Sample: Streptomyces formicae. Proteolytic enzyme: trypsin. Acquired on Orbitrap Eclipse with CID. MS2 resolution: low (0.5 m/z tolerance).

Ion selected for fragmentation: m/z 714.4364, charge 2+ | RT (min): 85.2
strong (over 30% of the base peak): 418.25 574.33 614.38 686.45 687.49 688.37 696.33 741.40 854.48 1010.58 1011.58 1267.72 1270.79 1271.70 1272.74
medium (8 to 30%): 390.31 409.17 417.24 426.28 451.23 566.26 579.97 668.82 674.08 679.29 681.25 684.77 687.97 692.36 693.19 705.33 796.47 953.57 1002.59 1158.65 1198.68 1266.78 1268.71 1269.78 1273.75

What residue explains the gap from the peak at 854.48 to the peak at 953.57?
A residue mass of 99.07, that of valine (V), matches the observed gap of 99.09.

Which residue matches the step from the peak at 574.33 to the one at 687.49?
Spacing 113.16 -> leucine or isoleucine (L/I), residue mass 113.08.

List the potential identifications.
  (+304.21)-LGVIPFAPGPR (99%)

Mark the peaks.
1010.58: y(10)+
687.49: b(4)+
741.40: y(7)+
418.25: b(1)+
574.33: b(3)+
1011.58: y(10)+ isotope
854.48: y(8)+
705.33: p-H2O++
1002.59: b(7)+
426.28: y(4)+
390.31: a(1)+
953.57: y(9)+
409.17: y(4)-NH3+

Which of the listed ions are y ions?
y4, y7, y8, y9 and y10.